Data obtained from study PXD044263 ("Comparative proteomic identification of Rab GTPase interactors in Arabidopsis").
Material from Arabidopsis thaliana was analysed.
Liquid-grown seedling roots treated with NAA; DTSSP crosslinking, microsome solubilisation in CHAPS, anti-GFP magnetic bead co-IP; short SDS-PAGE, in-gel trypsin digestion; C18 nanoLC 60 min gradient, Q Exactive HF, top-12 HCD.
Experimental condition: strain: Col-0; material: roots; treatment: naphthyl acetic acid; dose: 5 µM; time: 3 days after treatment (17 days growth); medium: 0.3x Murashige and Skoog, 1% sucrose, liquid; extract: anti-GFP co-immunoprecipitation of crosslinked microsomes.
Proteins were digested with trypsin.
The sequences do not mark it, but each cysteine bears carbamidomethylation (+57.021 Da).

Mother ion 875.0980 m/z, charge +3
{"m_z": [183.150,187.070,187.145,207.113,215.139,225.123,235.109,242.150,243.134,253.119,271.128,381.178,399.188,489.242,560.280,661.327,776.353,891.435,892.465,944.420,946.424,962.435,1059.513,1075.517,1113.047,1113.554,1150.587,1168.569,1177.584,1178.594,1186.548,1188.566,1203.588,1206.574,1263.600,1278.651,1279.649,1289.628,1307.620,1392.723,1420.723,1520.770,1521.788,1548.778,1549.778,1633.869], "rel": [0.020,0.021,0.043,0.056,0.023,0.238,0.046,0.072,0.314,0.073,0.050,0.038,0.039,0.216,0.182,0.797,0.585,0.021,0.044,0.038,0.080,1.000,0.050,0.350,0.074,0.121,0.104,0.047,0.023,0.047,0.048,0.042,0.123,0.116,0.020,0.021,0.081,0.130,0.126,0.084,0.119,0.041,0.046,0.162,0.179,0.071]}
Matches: {"[Acetyl]-EVQFEDRLFTLQIWDTAGQER": 0.40, "none of these": 0.60}
Neutral mass: 2622.272 Da
Peak labels:
187.145	TL-CO internal
215.139	TL internal
242.150	LQ internal
243.134	a2
253.119	b2-H2O
271.128	b2
381.178	b3-H2O
399.188	b3
489.242	y4
560.280	y5
661.327	y6
776.353	y7
944.420	y8-H2O
946.424	b7
962.435	y8
1059.513	b8
1075.517	y9
1113.047	y18²⁺
1113.554	y18²⁺+i
1168.569	y19-NH3²⁺
1186.548	y10-NH3
1188.566	b9-H2O
1203.588	y10
1206.574	b9
1289.628	b10-H2O
1307.620	b10
1392.723	a11
1420.723	b11
1520.770	a12
1548.778	b12
1549.778	b12+i